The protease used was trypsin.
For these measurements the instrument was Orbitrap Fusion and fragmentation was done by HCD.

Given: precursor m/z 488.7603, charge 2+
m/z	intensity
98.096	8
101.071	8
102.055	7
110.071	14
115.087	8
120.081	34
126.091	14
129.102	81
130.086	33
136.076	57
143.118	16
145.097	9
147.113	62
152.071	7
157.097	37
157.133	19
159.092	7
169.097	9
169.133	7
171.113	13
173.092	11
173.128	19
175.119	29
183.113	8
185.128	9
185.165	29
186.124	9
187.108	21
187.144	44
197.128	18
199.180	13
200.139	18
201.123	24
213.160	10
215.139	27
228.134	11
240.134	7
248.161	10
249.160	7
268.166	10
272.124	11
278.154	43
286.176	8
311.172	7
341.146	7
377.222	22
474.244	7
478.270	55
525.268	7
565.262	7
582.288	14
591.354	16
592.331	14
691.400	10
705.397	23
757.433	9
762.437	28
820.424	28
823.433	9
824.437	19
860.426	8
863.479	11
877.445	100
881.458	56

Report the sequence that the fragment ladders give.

The 2+ precursor at m/z 488.7603 corresponds to a neutral mass of 975.506 Da.

Series: y; read from: C-terminus; start: water plus a proton (19.018):
y1 147.113: +128.095 = K
y2 278.154: +131.041 = M
y3 377.222: +99.068 = V
y4 478.270: +101.048 = T
y5 591.354: +113.084 = L/I
y6 705.397: +114.043 = N
y7 820.424: +115.027 = D
y8 877.445: +57.021 = G
Step from the final y ion to the whole peptide (MH+): 99.07 = V

For the b series, read from the N-terminus and start from a proton (1.007):
b? 157.097: +156.090 = tentatively R, or G + V, order unknown
b? 272.124: +115.027 = D

Assigned peptide VGDNITVMK, theoretical mass 975.506 Da. The steps do not tell L from I, so the letters chosen there are not shown by the ladders.

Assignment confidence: very high
Peaks accounted for:
| m/z | ion |
|---|---|
| 129.102 | a2 |
| 130.086 | y1-NH3 |
| 147.113 | y1 |
| 157.097 | b2 |
| 173.128 | int TV-CO |
| 183.113 | int TV-H2O |
| 187.144 | int IT-CO |
| 197.128 | int IT-H2O |
| 200.139 | int NI-CO |
| 201.123 | int TV |
| 215.139 | int IT |
| 228.134 | int NI |
| 272.124 | b3 |
| 278.154 | y2 |
| 377.222 | y3 |
| 478.270 | y4 |
| 582.288 | b6-H2O |
| 591.354 | y5 |
| 705.397 | y6 |
| 820.424 | y7 |
| 860.426 | y8-NH3 |
| 877.445 | y8 |